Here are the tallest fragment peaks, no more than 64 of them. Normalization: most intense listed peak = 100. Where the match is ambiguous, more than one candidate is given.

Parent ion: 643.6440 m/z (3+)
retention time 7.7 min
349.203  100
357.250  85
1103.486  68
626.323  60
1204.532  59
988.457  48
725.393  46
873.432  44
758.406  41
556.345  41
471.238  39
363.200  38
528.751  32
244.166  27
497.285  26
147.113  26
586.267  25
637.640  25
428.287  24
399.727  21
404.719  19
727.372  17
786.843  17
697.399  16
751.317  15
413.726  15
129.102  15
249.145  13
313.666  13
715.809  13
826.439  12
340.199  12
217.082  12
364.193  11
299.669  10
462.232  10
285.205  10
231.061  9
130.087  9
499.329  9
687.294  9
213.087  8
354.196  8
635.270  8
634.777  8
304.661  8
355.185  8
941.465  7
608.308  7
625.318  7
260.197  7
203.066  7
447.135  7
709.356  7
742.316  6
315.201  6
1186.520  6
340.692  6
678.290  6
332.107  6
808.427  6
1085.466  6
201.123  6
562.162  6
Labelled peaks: 357.25 y3, 1103.49 y11, 626.32 b5, 1204.53 y12, 988.46 y10, 725.39 b6, 873.43 y9, 758.41 y8, 556.35 y6, 471.24 b8^2, 363.20 b6^2, 528.75 b9^2, 497.29 b4, 147.11 y1, 586.27 b10^2, 637.64 p-H2O^3, 428.29 y4, 404.72 b7-H2O^2, 786.84 b15^2, 697.40 a6, 751.32 b14^2, 413.73 b7^2, 129.10 y1-H2O, 249.15 b4^2, 313.67 b5^2, 715.81 b13^2, 826.44 b7, 217.08 int TD, 462.23 b8-H2O^2, 285.21 b2, 231.06 int DD, 130.09 y1-NH3, 499.33 y5, 687.29 b12^2, 213.09 int PD, 354.20 b6-H2O^2, 635.27 b11-NH3^2, 634.78 b11-H2O^2, 304.66 b5-H2O^2, 941.47 b8, 260.20 y2, 203.07 int DS, 447.14 int TDDD, 742.32 b14-H2O^2, 1186.52 y12-H2O, 678.29 b12-H2O^2, 332.11 int TDD, 808.43 b7-H2O, 1085.47 y11-H2O, 201.12 int VT
Interpretation: RKPDEVTDDDDSGAAPLK (prob. 99%)
Formula: C79H129N23O33
Source protein: Basigin (BSG, A0A8D3AK13)
Residues: 355-372
Observed mass: 1927.910 Da

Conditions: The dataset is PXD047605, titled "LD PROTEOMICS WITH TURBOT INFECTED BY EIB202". Sample: Scophthalmus maximus. Sample details: material: liver lipid droplets; time: 48 hours post-injection; treatment: PBS injection (control). Protease: trypsin. The spectra come from Q Exactive HF, and fragmentation was by HCD.